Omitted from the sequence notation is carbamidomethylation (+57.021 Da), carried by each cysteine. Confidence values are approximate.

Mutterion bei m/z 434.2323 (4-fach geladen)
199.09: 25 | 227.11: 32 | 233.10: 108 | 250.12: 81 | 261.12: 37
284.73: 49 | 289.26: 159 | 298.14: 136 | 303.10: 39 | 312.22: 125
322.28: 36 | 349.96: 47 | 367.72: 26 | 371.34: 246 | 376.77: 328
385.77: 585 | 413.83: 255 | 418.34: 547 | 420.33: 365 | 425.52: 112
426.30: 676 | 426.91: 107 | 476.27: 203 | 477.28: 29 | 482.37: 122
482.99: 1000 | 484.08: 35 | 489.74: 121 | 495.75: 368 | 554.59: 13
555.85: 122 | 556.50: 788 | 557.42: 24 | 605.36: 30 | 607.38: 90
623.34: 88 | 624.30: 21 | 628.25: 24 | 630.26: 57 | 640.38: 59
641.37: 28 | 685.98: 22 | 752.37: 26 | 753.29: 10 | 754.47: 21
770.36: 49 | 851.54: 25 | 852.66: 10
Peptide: SR[+6.0201]PEFM[+15.9949]LPVHFYGK[+4.0251]
Estimated confidence: 99%
Calculated mass: 1732.9004 Da | Taxon: Homo sapiens | Residues whose order the peaks leave open: S1-R2, P3-E4, V9-F11, Y12-K14
Peak identities:
mz,ion
233.10,b2-NH3
250.12,b2
312.22,b5 2+
371.34,y3
385.77,b6 2+
420.33,y10 3+
426.30,y7 2+
476.27,b4
477.28,b4 iso1
482.99,y8 2+
495.75,y12 3+
556.50,y9 2+
605.36,b5-H2O
623.34,b5
624.30,b5 iso1
752.37,b6-H2O
753.29,b6-H2O iso1
754.47,y6
770.36,b6
851.54,y7
852.66,y7 iso1

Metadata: The sample was prepared from Homo sapiens. Affinity purification of GFP-tagged H/ACA RNP proteins (NAF1, NHP2, GAR1) from inducible HEK293 cells with SILAC labelling against control cells without the tagged protein. The aim is to map the interactome and the assembly intermediates of box H/ACA RNPs. The protein sample was treated with trypsin for digestion. The peptides were measured on LTQ Orbitrap Elite. MS2 resolution: low (0.5 m/z tolerance).